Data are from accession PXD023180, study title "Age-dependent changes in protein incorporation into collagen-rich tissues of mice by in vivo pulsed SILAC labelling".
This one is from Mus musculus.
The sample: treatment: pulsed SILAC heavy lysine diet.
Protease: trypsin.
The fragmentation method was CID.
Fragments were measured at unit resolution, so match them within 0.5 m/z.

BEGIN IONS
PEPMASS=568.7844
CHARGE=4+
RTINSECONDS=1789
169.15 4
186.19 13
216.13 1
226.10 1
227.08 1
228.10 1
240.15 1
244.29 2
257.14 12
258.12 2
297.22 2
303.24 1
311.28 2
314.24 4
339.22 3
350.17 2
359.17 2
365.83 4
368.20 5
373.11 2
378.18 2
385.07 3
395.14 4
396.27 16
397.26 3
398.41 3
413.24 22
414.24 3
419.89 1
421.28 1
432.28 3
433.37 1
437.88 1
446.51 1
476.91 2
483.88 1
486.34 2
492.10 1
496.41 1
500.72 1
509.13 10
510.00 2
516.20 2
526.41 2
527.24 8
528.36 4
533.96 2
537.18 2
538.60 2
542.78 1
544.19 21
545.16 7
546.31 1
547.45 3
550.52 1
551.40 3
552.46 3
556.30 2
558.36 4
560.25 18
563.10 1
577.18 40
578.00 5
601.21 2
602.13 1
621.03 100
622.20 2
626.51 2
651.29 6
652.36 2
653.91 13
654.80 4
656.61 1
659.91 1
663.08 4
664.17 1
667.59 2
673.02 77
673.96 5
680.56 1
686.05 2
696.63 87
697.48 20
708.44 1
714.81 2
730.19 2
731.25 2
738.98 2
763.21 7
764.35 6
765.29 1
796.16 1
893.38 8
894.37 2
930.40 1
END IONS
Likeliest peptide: no peptide assigned